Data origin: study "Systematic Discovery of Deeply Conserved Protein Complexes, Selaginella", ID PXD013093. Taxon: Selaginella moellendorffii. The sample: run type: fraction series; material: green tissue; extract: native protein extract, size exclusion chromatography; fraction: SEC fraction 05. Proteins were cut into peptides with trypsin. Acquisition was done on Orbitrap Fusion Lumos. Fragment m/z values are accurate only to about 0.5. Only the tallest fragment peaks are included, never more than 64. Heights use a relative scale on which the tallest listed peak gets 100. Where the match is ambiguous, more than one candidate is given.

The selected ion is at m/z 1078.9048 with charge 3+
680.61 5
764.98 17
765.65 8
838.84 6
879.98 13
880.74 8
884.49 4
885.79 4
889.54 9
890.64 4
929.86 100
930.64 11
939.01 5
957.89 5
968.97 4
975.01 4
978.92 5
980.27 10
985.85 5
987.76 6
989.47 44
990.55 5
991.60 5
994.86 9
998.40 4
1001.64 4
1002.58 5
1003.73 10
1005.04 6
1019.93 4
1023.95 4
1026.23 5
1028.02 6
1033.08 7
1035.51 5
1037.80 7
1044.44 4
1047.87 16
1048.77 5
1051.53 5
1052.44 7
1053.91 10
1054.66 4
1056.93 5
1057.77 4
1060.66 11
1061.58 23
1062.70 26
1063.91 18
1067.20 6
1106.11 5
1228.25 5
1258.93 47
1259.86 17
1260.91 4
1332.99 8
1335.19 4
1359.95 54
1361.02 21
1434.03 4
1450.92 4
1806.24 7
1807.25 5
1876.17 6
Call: (-17.03)-QPAGPKPGFIVEGATLETVTPVPYDVVNDLK (90%)
Calculated monoisotopic mass: 3233.6860 Da
Mass error: +2.0 ppm
Bonds covered: 8 of 30
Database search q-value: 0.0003
Source protein: Uncharacterized protein (SELMODRAFT_170832, D8RES0)
Measured neutral mass: 3233.693 Da
Ions assigned:
- y12 2+, 680.61
- b16-H2O 2+, 764.98
- b17 2+, 838.84
- b19-H2O 2+, 929.86
- b20-H2O 2+ or y28-H2O 3+, 980.27
- y18 2+, 987.76
- b20 2+, 989.47
- b21 2+, 1037.80
- a11, 1047.87
- y9, 1062.70
- y11, 1258.93
- y11 M+1, 1259.86
- b14, 1332.99
- y12, 1359.95
- y12 M+1, 1361.02
- b15, 1434.03
- b19, 1876.17